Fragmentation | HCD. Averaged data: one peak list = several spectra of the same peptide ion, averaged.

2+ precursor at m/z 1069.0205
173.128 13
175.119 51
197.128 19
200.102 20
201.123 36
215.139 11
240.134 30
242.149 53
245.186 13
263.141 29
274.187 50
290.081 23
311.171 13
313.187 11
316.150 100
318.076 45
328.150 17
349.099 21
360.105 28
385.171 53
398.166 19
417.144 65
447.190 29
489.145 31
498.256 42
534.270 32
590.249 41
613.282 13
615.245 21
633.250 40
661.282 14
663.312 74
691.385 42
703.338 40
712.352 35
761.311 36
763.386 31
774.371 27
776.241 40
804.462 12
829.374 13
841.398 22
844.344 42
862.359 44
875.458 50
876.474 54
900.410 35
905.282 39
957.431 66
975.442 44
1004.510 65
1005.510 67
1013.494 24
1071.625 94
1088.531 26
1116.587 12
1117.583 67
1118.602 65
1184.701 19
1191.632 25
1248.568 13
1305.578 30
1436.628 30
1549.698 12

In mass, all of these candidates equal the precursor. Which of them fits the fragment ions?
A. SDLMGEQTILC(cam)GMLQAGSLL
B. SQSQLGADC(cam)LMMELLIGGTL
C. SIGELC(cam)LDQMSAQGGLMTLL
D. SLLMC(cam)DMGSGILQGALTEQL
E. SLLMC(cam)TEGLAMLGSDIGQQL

A, namely SDLMGEQTILC(cam)GMLQAGSLL. Per candidate, the matched b and y ions number 12 for A, 0 for B, 3 for C, 1 for D and 2 for E.

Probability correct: 99%
Fragment assignments: y2+ (245.186), b3+ (316.150), b4+ (447.190), b6+ (633.250), b7+ (761.311), b8+ (862.359), b9+ (975.442), b10+ (1088.531), b11+ (1248.568), b12+ (1305.578), b13+ (1436.628), b14+ (1549.698), b6-H2O+ (615.245), b8-H2O+ (844.344), b9-H2O+ (957.431), internal-LQA (313.187), internal-C(cam)GM (349.099)